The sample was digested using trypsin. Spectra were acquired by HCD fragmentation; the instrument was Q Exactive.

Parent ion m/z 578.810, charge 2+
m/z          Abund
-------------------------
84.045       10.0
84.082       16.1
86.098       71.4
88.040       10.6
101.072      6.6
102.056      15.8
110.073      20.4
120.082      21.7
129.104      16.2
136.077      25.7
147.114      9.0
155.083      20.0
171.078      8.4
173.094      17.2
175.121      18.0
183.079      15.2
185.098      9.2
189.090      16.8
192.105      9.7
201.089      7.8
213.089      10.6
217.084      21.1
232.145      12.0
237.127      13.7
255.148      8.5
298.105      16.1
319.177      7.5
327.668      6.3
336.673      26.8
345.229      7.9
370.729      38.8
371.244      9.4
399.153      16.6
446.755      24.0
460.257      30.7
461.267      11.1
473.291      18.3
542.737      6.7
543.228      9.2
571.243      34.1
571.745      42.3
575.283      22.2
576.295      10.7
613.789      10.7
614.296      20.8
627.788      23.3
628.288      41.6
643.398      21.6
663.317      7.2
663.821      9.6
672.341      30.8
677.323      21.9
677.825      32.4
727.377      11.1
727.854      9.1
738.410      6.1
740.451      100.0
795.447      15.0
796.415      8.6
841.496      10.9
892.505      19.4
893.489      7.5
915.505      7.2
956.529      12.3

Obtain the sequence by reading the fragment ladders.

The neutral mass calculated from the precursor m/z 578.810 and charge 2+ is 1155.605 Da.

y fragments, read from the C-terminus, starting with one water and one proton (19.018):
y1 175.121: +156.103 = R
y2 232.145: +57.024 = G
y3 345.229: +113.084 = L/I
y4 473.291: +128.062 = Q
y6 643.398: +170.107 = a gap consistent with A + V, or G + L/I
y7 740.451: +97.053 = P
y8 841.496: +101.045 = T
y9 956.529: +115.033 = D
MH+ - last y ion: 200.08 = a gap consistent with A + E

b ladder (N-terminus first), start = proton (1.007):
b2 201.089: +200.082 = a gap consistent with A + E
b? 571.243: +370.154 = a gap that this step does not resolve

Across the two ladders, b 571.243 to the complement of y 643.398: 57.02 = G
Across the two ladders, b 571.243 to the complement of y 473.291: 113.09 = L/I

Reading, N- to C-terminus: [200.082]DTPGLQLGR (unresolved stretches are given as masses). L = Leu or Ile.

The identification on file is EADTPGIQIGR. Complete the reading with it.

200.082 = EA (calculated 200.080)
Total: 1155.588 Da calculated, 1155.605 Da from the precursor.

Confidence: near certain, 99%
Annotation:
175.121  y1
232.145  y2
345.229  y3
473.291  y4
643.398  y6
740.451  y7
370.729  y7++
841.496  y8
956.529  y9
201.089  b2
571.243  b6
183.079  b2-H2O
298.105  b3-H2O
399.153  b4-H2O
102.056  a1
173.094  a2
84.045  imm(E-H2O)
86.098  imm(L/I)
88.040  imm(D)
101.072  imm(Q)